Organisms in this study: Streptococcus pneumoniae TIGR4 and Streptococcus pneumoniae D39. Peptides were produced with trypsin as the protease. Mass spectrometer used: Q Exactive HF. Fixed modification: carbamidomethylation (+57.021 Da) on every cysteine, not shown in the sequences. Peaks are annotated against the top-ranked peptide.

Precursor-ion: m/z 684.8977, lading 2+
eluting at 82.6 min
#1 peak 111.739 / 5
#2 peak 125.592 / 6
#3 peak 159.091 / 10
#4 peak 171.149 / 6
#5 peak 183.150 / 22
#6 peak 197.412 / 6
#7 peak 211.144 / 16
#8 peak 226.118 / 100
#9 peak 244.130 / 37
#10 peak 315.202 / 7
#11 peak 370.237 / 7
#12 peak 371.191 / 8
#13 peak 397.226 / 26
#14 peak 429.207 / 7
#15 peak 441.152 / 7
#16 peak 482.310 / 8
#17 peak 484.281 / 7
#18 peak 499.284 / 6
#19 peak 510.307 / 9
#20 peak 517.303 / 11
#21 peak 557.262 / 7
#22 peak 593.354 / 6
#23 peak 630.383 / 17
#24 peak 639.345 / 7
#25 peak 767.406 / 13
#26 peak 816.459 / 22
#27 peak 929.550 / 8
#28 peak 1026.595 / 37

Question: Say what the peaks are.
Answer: b3-H2O = 226.118, y8 = 1026.595, b3 = 244.130, PLW internal = 397.226, PL-CO internal = 183.150, y6 = 816.459, y5 = 630.383, PL internal = 211.144, PLWIEQ internal = 767.406, y4 = 517.303, Imm-W = 159.091, PLWI internal = 510.307, IEQ internal = 371.191, y7 = 929.550, IEQI internal = 484.281, y4-H2O = 499.284

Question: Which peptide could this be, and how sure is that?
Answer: GSVVPLWIEQIK (confidence 99%)

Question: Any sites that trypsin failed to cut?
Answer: No, none.

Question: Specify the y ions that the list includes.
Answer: y4, y5, y6, y7 and y8.

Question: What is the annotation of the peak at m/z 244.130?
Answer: mz=244.130; ion=b3; description=the first 3 residues (GSV), charge 1+